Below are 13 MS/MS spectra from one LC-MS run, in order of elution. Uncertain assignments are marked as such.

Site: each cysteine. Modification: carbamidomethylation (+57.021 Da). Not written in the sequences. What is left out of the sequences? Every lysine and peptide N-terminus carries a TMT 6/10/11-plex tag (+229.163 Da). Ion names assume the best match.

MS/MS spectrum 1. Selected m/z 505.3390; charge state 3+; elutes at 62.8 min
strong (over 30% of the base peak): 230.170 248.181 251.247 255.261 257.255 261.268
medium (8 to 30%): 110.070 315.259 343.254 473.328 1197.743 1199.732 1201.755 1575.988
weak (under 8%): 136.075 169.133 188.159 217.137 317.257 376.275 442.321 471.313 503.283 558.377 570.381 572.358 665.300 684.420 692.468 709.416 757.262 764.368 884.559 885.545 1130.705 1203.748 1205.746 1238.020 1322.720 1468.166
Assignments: 376.275 y1 +K, 473.328 y2 +P, 343.254 b1 +I, 442.321 b2 +V, 570.381 b3 +Q, 684.420 b4 +N, 315.259 a1, 230.170 cleaved tag
Sequence: IVQNKPK (90%)
Precursor mass error: -0.6 ppm; Intensity explained: 17%

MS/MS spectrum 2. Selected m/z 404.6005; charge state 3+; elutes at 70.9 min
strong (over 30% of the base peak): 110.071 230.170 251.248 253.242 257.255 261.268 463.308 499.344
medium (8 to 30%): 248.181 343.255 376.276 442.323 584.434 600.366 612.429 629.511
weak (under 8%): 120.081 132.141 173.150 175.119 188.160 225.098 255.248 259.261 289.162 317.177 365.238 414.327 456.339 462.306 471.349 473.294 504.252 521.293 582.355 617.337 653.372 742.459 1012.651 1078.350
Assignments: 376.276 y1 +K, 463.308 y2 +S, 600.366 y3 +H, 343.255 b1 +L, 442.323 b2 +V, 499.344 b3 +G, 612.429 b4 +I, 582.355 y3-H2O, 414.327 a2, 471.349 a3, 584.434 a4, 225.098 internal HS, 110.071 imm(H), 230.170 cleaved tag
Sequence: LVGIHSK (90%)
Precursor mass error: -0.5 ppm; Intensity explained: 58%

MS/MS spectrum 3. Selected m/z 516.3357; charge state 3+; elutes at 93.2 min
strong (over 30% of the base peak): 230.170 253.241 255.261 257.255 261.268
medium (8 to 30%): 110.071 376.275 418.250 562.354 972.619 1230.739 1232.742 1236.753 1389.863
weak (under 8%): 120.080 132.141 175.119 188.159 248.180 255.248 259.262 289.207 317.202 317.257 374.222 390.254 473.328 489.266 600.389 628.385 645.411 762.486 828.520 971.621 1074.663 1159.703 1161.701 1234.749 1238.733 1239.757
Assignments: 376.275 y1 +K, 562.354 y2 +W, 317.202 b1 +S, 418.250 b2 +T, 628.385 b4 +PI, 289.207 a1, 390.254 a2, 600.389 a4, 230.170 cleaved tag
Sequence: STPIKWK (80%)

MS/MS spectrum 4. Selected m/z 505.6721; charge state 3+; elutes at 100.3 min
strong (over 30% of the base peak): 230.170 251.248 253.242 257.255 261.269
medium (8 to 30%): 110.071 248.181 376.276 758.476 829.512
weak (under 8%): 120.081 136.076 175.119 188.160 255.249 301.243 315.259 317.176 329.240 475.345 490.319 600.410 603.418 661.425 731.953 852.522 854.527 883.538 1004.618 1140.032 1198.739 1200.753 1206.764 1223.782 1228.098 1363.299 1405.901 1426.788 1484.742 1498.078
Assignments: 376.276 y1 +K, 475.345 y2 +V, 661.425 y3 +W, 758.476 y4 +P, 829.512 y5 +A, 329.240 b1 +V, 301.243 a1, 230.170 cleaved tag
Sequence: VKAPWVK (90%)
Precursor mass error: -0.6 ppm; Intensity explained: 22%

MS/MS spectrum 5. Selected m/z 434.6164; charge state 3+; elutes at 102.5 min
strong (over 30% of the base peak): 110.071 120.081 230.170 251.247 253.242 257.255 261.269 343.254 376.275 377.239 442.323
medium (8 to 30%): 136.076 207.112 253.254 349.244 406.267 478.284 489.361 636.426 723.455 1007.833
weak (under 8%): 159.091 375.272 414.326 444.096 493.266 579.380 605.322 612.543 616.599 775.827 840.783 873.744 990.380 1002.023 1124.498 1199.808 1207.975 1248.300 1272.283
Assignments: 376.275 y1 +K, 489.361 y2 +L, 636.426 y3 +F, 723.455 y4 +S, 343.254 b1 +I, 442.323 b2 +V, 579.380 b3 +H, 414.326 a2, 110.071 imm(H), 120.081 imm(F), 230.170 cleaved tag
Sequence: IVHSFLK (90%)
Precursor mass error: +0.1 ppm; Intensity explained: 46%

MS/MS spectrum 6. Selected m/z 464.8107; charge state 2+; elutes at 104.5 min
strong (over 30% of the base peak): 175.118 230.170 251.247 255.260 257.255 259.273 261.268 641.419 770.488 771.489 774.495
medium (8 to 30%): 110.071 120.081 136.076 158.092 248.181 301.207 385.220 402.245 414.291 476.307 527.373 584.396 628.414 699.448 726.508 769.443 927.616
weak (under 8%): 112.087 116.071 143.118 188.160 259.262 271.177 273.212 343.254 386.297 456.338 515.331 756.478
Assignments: 175.118 y1 +R, 402.245 y4 +GGL, 515.331 y5 +L, 628.414 y6 +L, 301.207 b1 +A, 414.291 b2 +L, 527.373 b3 +L, 584.396 b4 +G, 641.419 b5 +G, 158.092 y1-NH3, 271.177 y2-NH3, 385.220 y4-NH3, 273.212 a1, 386.297 a2, 112.087 imm(R-NH3), 230.170 cleaved tag
Sequence: ALLGGLR (90%)
Precursor mass error: +0.0 ppm; Intensity explained: 29%

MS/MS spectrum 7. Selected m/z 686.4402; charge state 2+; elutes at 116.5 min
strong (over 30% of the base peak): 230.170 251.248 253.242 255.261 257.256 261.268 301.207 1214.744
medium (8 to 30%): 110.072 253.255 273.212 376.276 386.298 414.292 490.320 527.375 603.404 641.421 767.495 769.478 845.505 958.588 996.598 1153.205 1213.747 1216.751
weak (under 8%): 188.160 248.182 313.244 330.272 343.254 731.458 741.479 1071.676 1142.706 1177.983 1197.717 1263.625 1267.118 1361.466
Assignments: 376.276 y1 +K, 603.404 y3 +VQ, 731.458 y4 +Q, 845.505 y5 +N, 958.588 y6 +I, 343.254 b1 +I, 414.292 b2 +A, 527.375 b3 +I, 641.421 b4 +N, 769.478 b5 +Q, 996.598 b7 +VQ, 386.298 a2, 741.479 a5, 230.170 cleaved tag
Sequence: IAINQVQK (40%); alternatively IAINVQQK (35%)
The order of two neighbouring residues is in doubt.

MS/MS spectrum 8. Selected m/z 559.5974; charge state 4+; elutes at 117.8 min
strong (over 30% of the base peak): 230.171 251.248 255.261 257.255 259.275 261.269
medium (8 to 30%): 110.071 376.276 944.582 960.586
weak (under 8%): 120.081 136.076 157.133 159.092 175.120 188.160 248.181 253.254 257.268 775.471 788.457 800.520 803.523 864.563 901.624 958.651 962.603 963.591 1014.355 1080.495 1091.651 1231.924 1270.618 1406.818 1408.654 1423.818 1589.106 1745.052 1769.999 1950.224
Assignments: 376.276 y1 +K, 901.624 y4 +PAK, 958.651 y5 +G, 1406.818 y8 +DFW, 944.582 b4, 1091.651 b5 +F, 120.081 imm(F), 159.092 imm(W), 230.171 cleaved tag
Sequence: KIEDFWGPAKK (90%)
Precursor mass error: +0.3 ppm; Intensity explained: 16%

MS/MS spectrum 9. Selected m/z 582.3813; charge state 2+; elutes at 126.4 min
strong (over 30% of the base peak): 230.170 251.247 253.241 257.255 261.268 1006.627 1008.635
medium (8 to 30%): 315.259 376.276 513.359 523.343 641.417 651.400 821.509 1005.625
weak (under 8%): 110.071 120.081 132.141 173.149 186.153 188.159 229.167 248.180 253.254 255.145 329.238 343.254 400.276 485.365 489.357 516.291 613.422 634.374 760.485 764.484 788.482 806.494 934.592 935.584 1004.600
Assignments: no ion series assigned
Sequence: unidentified

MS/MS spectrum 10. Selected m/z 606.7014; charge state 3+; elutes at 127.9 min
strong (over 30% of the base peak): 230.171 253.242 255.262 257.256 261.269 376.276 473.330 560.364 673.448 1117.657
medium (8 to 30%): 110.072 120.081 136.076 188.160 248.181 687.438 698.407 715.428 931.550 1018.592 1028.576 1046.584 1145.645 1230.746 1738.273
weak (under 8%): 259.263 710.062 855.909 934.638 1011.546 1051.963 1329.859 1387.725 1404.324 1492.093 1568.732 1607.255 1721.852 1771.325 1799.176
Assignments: 376.276 y1 +K, 473.330 y2 +P, 560.364 y3 +S, 673.448 y4 +L, 715.428 b4, 1046.584 b7 +PFS, 1145.645 b8 +V, 698.407 b4-NH3, 1028.576 b7-H2O, 687.438 a4, 1018.592 a7, 1117.657 a8, 120.081 imm(F), 230.171 cleaved tag
Sequence: RLSEPFSVLSPK (95%)
Precursor mass error: +0.4 ppm; Intensity explained: 48%

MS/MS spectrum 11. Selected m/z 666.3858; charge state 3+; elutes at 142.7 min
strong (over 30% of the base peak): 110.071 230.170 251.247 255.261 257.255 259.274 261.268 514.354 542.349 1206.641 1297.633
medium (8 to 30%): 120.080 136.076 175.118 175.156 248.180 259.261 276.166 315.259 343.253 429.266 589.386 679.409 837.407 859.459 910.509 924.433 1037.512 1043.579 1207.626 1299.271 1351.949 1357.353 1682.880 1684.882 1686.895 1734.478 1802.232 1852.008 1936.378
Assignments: 175.118 y1 +R, 837.407 y6, 924.433 y7 +S, 1037.512 y8 +I, 1297.633 y10 +PY, 343.253 b1 +I, 315.259 a1, 120.080 imm(F), 136.076 imm(Y), 230.170 cleaved tag
Sequence: IKPYISFLNQCR (90%)
Precursor mass error: +1.1 ppm; Intensity explained: 22%

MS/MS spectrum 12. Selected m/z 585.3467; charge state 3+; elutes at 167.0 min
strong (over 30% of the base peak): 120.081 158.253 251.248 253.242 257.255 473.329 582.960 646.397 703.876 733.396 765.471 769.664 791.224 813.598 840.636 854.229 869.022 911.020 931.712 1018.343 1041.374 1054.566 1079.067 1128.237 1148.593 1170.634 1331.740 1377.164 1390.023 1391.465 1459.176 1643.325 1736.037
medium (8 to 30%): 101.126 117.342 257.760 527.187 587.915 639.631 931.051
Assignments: 473.329 y2 +PK, 646.397 b4, 1054.566 b7 +FFN, 120.081 imm(F)
Sequence: ITTTFFNINPK (30%)

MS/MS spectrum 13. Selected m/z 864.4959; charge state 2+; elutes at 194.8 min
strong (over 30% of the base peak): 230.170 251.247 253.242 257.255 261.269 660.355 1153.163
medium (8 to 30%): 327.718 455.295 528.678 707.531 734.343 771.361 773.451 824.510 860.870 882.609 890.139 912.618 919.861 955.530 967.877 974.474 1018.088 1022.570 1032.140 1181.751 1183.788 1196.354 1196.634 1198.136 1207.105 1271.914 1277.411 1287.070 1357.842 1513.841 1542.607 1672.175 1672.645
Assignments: 824.510 y5, 955.530 y6 +M, 660.355 b4, 773.451 b5 +I, 230.170 cleaved tag
Sequence: MGIEIMSFTIK (45%)

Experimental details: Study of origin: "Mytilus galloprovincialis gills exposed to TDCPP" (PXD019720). The sample comes from Mytilus galloprovincialis. Recorded for this sample: run type: fraction series; material: gills; mixed conditions: control, solvent control (acetone) and TDCPP 10 µg/L at 7 and 28 days; extract: high pH reversed-phase peptide fraction; fraction: fraction 8. Digestion enzyme: trypsin. The instrument was LTQ Orbitrap Elite.